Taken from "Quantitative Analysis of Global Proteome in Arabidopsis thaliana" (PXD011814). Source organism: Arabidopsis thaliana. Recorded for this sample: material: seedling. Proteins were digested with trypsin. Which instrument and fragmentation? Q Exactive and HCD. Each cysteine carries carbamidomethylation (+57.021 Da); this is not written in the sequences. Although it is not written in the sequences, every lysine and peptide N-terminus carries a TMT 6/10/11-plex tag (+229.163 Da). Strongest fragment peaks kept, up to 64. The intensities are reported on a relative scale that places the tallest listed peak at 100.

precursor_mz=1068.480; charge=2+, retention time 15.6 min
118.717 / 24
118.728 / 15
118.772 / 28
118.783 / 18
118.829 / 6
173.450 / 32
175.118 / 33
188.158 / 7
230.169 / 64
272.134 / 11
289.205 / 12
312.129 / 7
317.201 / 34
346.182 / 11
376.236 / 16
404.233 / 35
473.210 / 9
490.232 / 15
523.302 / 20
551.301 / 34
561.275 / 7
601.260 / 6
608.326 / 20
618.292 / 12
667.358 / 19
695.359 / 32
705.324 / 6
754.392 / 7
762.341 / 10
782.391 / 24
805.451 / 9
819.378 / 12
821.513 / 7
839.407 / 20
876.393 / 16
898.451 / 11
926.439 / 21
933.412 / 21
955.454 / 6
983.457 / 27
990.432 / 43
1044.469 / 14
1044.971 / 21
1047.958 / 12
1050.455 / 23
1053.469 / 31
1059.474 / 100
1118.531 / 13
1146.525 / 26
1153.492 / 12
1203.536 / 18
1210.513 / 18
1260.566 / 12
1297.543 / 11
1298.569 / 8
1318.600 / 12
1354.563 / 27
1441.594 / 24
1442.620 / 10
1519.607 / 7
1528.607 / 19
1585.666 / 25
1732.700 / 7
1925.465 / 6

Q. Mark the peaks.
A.
- 175.118: y1 +R
- 346.182: y3 +GN
- 490.232: y5 +GS
- 561.275: y6 +A
- 618.292: y7 +G
- 705.324: y8 +S
- 762.341: y9 +G
- 819.378: y10 +G
- 876.393: y11 +G
- 933.412: y12 +G
- 990.432: y13 +G
- 1153.492: y14 +Y
- 1210.513: y15 +G
- 1297.543: y16 +S
- 1354.563: y17 +G
- 1441.594: y18 +S
- 1585.666: y20 +GS
- 1732.700: y21 +F
- 317.201: b1 +S
- 404.233: b2 +S
- 551.301: b3 +F
- 608.326: b4 +G
- 695.359: b5 +S
- 782.391: b6 +S
- 839.407: b7 +G
- 926.439: b8 +S
- 983.457: b9 +G
- 1146.525: b10 +Y
- 1203.536: b11 +G
- 1260.566: b12 +G
- 272.134: y2-NH3
- 473.210: y5-NH3
- 601.260: y7-NH3
- 289.205: a1
- 376.236: a2
- 523.302: a3
- 667.358: a5
- 754.392: a6
- 1118.531: a10
- 1059.474: prec-H2O++
- 230.169: whole tag

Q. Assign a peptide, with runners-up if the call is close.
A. SSFGSSGSGYGGGGGSGAGSGNR
Estimated confidence: 0.99
Not ruled out: none found